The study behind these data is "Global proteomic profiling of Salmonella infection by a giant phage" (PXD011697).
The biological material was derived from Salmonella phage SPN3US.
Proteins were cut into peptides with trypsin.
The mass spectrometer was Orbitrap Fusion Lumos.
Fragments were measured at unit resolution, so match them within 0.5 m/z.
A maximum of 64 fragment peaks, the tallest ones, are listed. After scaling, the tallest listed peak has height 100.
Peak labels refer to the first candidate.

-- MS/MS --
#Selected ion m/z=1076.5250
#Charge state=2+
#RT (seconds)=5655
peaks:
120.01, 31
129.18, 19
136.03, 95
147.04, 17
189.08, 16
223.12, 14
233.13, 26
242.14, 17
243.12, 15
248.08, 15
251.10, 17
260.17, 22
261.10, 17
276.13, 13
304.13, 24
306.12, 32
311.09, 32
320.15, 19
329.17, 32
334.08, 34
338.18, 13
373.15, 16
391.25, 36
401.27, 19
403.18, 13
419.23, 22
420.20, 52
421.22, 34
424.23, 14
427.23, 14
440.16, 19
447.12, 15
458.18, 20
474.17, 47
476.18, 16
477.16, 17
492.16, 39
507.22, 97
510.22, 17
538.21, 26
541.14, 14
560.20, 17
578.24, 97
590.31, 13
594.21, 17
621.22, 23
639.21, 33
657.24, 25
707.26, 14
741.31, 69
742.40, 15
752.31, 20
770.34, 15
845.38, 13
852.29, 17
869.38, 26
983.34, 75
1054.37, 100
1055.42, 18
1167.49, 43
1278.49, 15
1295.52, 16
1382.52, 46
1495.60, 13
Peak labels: 147.04 y1+; 260.17 y2+; 420.20 y3+; 507.22 y4+; 578.24 y5+; 741.31 y6+; 869.38 y7+; 983.34 y8+; 1054.37 y9+; 1167.49 y10+; 1295.52 y11+; 1382.52 y12+; 1495.60 y13+; 189.08 b2+; 510.22 b5+; 657.24 b6+; 770.34 b7+; 242.14 y2-H2O+; 403.18 y3-NH3+; 560.20 y5-H2O+; 852.29 y7-NH3+; 334.08 b3-H2O+; 492.16 b5-H2O+; 639.21 b6-H2O+; 752.31 b7-H2O+; 120.01 F immonium; 136.03 Y immonium; 742.40 y6+ M+1; 1055.42 y9+ M+1
Assignment: TSYSAFLSQLANQYASC(cam)LK
Est. probability: 99%
Elemental formula: C95H146N24O31S; Calculated mass: 2151.0307 Da; Intensity explained: 61%; Cleavages seen: 15 of 18; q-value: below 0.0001